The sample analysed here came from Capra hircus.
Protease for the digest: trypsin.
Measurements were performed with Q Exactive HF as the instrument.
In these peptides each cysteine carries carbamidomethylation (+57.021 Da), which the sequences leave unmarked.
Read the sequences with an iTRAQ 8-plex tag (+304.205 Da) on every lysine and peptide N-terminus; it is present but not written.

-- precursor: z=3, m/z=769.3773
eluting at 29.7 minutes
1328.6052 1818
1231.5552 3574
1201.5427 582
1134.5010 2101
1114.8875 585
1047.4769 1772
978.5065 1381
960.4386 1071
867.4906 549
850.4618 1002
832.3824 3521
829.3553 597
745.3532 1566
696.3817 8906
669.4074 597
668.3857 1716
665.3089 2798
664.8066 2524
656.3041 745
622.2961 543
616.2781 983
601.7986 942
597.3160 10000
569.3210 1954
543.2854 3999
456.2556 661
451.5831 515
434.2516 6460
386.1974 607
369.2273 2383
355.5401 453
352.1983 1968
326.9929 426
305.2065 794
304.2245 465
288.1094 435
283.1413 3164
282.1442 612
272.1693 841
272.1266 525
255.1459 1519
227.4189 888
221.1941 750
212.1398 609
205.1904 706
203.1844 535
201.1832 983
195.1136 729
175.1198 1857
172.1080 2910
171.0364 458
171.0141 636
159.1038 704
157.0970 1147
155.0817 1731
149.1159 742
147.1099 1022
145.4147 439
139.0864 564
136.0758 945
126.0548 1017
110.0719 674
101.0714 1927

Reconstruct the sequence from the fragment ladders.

The neutral mass of the precursor (m/z 769.3773, 3+) is 2305.110 Da.

y fragments, read from the C-terminus, starting with one water and one proton (19.018):
y1 175.1198: +156.1020 = R
y2 272.1693: +97.0495 = P
y3 369.2273: +97.0580 = P
y4 456.2556: +87.0283 = S
y5 543.2854: +87.0298 = S
y7 745.3532: +202.0678 = a gap, perhaps A + M, or D + S
y8 832.3824: +87.0292 = S
y9 960.4386: +128.0562 = Q
y10 1047.4769: +87.0383 = S
y11 1134.5010: +87.0241 = S
y12 1231.5552: +97.0542 = P
y13 1328.6052: +97.0500 = P
MH+ minus the last y ion: 977.51 = an unresolved gap

The b series goes from the N-terminus, and its starting value is a proton (1.007):
b1 434.2516: +433.2443 = E with the terminal +304.21
b2 597.3160: +163.0644 = Y
b3 696.3817: +99.0657 = V
b5 850.4618: +154.0801 = a gap, perhaps G + P
b6 978.5065: +128.0447 = Q

The steps fix EYV<154.0801>QPPSSQS<202.0678>SSPPR, where a mass stands for residues that they leave open.

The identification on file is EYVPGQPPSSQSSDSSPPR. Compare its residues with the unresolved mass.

154.0801 Da is PG, whose residues add up to 154.074.
202.0678 Da is SD, whose residues add up to 202.059.
Whole peptide: calculated 2305.113 Da, measured 2305.110.

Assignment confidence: confident
Fragment annotation:
imm(Q): 101.07
imm(Y): 136.08
internal PG: 155.08
y1: 175.12
internal PP: 195.11
y2-NH3: 255.15
y2: 272.17
internal PPS: 282.14
internal PGQ: 283.14
y3-NH3: 352.20
y3: 369.23
b1: 434.25
y4: 456.26
y5: 543.29
a2: 569.32
b2: 597.32
y12^2+: 616.28
y13-NH3^2+: 656.30
y13^2+: 664.81
y13^2+ 13C: 665.31
a3: 668.39
b3: 696.38
y7: 745.35
y8: 832.38
b5: 850.46
y9: 960.44
b6: 978.51
y10: 1047.48
y11: 1134.50
y12: 1231.56
y13: 1328.61